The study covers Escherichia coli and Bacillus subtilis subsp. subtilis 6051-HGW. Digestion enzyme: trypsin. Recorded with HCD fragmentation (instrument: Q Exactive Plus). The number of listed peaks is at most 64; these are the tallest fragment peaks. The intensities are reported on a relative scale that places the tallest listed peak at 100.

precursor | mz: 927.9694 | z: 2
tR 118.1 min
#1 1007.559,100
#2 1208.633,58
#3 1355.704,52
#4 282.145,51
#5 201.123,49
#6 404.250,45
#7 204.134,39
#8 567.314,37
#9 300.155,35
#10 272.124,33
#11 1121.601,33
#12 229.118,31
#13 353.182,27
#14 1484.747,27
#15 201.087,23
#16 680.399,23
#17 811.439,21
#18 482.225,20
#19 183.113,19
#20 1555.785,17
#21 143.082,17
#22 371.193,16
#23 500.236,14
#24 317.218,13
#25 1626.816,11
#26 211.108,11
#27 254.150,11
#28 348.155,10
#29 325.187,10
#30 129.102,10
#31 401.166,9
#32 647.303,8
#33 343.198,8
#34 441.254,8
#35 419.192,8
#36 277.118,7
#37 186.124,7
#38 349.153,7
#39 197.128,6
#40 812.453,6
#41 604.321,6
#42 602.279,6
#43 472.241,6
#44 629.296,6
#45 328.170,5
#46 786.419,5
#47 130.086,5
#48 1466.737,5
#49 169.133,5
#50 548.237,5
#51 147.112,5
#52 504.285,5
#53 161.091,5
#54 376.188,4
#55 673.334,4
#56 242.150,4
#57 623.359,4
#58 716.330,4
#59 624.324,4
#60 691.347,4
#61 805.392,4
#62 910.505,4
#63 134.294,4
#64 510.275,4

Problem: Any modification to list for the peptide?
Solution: No.

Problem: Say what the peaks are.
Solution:
- y1-H2O+, 129.102
- y1-NH3+, 130.086
- internal-AA, 143.082
- y1+, 147.112
- internal-PV-CO, 169.133
- y2-H2O+, 186.124
- internal-PV, 197.128
- internal-AE, 201.087
- a2+, 201.123
- y2+, 204.134
- b2-H2O+, 211.108
- b2+, 229.118
- internal-VAA, 242.150
- internal-AAE, 272.124
- internal-EF, 277.118
- b3-H2O+, 282.145
- b3+, 300.155
- y3+, 317.218
- internal-PVM, 328.170
- a4+, 343.198
- internal-AEF, 348.155
- internal-FSN, 349.153
- b4-H2O+, 353.182
- b4+, 371.193
- y4+, 404.250
- internal-AAEF, 419.192
- internal-PVML, 441.254
- a5+, 472.241
- b5-H2O+, 482.225
- b5+, 500.236
- y9++, 504.285
- y5+, 567.314
- internal-PVMLY, 604.321
- b6-H2O+, 629.296
- b6+, 647.303
- y6+, 680.399
- internal-PVMLYS, 691.347
- b7-H2O+, 716.330
- y7+, 811.439
- y8+, 910.505
- y9+, 1007.559
- y10+, 1121.601
- y11+, 1208.633
- y12+, 1355.704
- y13-H2O+, 1466.737
- y13+, 1484.747
- y14+, 1555.785
- y15+, 1626.816

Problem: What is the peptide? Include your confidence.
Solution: EVAAEFSNPVMLYSIGK
Probability: 99%
Competing matches: none

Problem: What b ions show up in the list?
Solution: b2, b3, b4, b5 and b6.

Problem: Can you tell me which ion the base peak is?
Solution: m/z 1007.559, ion y9+, the last 9 residues (PVMLYSIGK), charge 1+.

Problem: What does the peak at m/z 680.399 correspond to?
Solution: The peak at m/z 680.399 is y6+: the last 6 residues (LYSIGK), charge 1+.